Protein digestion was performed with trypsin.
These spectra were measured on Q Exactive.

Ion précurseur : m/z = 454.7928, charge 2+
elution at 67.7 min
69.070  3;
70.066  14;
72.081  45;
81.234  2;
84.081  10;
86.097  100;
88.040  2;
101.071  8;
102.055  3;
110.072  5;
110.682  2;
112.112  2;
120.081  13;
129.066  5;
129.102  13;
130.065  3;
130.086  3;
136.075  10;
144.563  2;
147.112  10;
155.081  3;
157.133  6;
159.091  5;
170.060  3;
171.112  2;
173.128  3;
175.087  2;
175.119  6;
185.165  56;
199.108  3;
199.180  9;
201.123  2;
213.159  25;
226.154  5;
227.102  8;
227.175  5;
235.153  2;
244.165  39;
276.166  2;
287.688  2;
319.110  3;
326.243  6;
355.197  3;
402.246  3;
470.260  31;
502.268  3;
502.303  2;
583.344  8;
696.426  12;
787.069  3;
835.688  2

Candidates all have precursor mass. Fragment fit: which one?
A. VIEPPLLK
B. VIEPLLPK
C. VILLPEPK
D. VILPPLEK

Select C (VILLPEPK).

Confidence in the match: 0.99
Peak annotations: P immonium 70.066, V immonium 72.081, K-NH3 immonium 84.081, L/I immonium 86.097, E immonium 102.055, y1-H2O 129.102, y1-NH3 130.086, y1 147.112, a2 185.165, internal-PE-CO 199.108, internal-IL-CO 199.180, b2 213.159, y2-H2O 226.154, internal-PE 227.102, internal-IL 227.175, y2 244.165, b3 326.243, y3-H2O 355.197, y4 470.260, y5 583.344, y6 696.426